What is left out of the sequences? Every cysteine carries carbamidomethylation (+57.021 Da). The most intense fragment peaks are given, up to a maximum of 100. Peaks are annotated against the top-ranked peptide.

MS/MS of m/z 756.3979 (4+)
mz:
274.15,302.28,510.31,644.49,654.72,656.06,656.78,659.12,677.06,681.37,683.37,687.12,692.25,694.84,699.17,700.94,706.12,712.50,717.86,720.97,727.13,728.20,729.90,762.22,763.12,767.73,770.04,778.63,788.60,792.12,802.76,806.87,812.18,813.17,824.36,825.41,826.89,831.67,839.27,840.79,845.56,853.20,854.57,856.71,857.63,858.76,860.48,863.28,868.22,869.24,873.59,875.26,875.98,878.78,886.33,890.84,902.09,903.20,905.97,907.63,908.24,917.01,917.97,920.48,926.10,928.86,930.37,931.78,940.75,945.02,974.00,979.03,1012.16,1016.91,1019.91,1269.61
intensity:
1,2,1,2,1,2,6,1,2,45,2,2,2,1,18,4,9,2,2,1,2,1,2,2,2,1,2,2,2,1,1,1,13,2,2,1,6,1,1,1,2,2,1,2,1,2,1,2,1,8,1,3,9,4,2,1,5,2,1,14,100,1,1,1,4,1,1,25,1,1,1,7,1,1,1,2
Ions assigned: y13^2 at 706.12; y15^2 +VI at 812.18; y22^3 at 788.60; y24^3 +FN at 875.98; y25^3 +P at 908.24; y26^3 +A at 931.78; b12^2 at 644.49; b13^2 +L at 700.94
Hits: {"DDAPFNSAVEKLLVIVYEGTEKSEKAVA": "very high"}
Modifications: none | Molecular formula: C135H216N32O46 | Theoretical neutral mass: 3021.5546 Da | Precursor error: +2.6 ppm | Bond coverage: 7 of 27 | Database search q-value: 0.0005 | From protein: Uncharacterized protein C12G12.07c (SPAC12G12.07c, Q09871) | Protein positions: 146-173 | Protein's organism: Schizosaccharomyces pombe | Measured neutral mass: 3021.562 Da

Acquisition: The sample was obtained from Schizosaccharomyces pombe OY26. Recorded for this sample: strain: oy26; material: whole cell lysate; extract: in-gel digest with AspN. Protease for the digest: Asp-N. Spectra from LTQ Orbitrap Elite, fragmentation method CID. Fragment tolerance: 0.5 m/z.